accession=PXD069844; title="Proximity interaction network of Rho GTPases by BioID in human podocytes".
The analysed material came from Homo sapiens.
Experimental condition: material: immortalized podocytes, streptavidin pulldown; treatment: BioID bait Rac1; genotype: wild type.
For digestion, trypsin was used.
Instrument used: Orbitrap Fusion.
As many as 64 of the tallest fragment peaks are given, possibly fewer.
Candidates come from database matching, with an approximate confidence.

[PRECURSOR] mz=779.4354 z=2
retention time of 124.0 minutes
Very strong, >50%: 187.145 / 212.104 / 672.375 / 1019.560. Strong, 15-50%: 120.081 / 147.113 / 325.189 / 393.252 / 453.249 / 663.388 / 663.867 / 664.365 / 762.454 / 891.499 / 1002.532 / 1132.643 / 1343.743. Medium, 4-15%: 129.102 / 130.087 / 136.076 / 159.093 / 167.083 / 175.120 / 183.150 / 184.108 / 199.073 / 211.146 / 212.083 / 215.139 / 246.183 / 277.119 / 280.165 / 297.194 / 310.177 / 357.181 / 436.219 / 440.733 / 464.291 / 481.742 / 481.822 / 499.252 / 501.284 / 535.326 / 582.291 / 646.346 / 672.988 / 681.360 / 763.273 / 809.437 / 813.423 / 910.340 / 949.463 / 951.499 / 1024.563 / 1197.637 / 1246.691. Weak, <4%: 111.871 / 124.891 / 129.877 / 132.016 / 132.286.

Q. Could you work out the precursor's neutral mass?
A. 1556.856 Da [(m/z − 1.00728) × 2].

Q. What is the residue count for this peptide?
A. It contains 14 residues.

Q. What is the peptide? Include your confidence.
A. TLPNIQEVQAAFVK
P(correct): 99%

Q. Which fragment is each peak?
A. 120.081 = F immonium, 129.102 = y1-H2O, 130.087 = y1-NH3, 147.113 = y1, 183.150 = LP-CO internal, 184.108 = PN-CO internal, 187.145 = a2, 211.146 = LP internal, 212.104 = PN internal, 215.139 = b2, 246.183 = y2, 325.189 = LPN internal, 357.181 = QEV internal, 393.252 = y3, 453.249 = PNIQ internal, 464.291 = y4, 501.284 = y9-H2O++, 535.326 = y5, 582.291 = PNIQE internal, 663.388 = y6, 663.867 = y12-NH3++, 664.365 = y12-NH3++ iso1, 672.375 = y12++, 681.360 = PNIQEV internal, 762.454 = y7, 891.499 = y8, 1002.532 = y9-NH3, 1019.560 = y9, 1132.643 = y10, 1246.691 = y11, 1343.743 = y12

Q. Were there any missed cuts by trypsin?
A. Zero missed sites.

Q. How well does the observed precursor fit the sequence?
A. Theoretical m/z = 779.4354, thus error = 0.0 ppm.

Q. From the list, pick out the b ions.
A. b2.